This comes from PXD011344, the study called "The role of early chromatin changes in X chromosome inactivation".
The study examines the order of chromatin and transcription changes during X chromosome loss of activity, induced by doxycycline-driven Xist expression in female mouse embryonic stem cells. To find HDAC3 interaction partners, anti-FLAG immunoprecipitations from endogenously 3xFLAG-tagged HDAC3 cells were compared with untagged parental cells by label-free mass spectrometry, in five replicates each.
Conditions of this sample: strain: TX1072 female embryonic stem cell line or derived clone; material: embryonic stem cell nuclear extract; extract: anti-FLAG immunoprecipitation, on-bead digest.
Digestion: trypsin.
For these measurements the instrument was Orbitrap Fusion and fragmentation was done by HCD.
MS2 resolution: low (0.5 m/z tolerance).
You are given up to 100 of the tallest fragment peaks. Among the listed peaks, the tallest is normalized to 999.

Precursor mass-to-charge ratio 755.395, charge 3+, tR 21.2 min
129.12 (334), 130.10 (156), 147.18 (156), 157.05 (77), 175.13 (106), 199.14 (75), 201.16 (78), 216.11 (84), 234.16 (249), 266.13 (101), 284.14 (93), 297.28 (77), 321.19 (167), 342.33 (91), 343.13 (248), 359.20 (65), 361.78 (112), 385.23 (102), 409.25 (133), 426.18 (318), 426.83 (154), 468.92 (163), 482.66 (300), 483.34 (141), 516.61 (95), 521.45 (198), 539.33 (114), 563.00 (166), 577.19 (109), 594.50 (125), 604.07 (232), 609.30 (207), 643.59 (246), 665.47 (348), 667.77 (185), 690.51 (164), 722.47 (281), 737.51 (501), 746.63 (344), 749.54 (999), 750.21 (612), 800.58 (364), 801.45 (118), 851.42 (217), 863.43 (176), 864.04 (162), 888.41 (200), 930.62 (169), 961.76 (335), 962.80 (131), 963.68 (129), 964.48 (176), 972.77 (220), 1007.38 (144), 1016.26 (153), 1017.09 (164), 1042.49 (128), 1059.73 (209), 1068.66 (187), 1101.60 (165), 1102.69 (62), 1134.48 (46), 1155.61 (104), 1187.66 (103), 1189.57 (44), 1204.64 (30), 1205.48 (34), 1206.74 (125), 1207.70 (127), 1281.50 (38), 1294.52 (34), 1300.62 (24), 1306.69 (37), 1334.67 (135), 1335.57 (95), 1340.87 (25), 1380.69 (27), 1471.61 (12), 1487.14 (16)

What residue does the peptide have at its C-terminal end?
Lysine, symbol K.

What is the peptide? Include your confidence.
{"RADHLEELLEQHKGSSLSSK": 0.99}

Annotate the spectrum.
  749.54 prec-H2O(3+)
  800.58 b13(2+)
  665.47 y7
  961.76 y17(2+)
  129.12 a1 or y1-H2O
  426.18 b7(2+)
  482.66 b8(2+)
  722.47 b6
  234.16 y2
  343.13 b3
  604.07 b10(2+)
  972.77 b17(2+)
  851.42 b7
  1059.73 b19(2+)
  521.45 y5
  667.77 b11(2+)
  863.43 b15-H2O(2+)
  964.48 b8
  930.62 y9
  321.19 y3
  147.18 y1
  1016.26 b18(2+)
  1334.67 b11
  1206.74 b10
  594.50 y11(2+)
  539.33 b9(2+)
  361.78 b6(2+)
  1187.66 y11
  1335.57 b11 M+1
  216.11 y2-H2O
  297.28 b5(2+)
  1189.57 b10-NH3
  1300.62 y12
  1471.61 b12

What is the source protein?
Centrosomal protein of 131 kDa (Cep131, Q62036), residues 1041 to 1060.

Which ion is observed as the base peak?
The annotation at m/z 749.54 is prec-H2O(3+), which stands for the whole peptide after loss of water.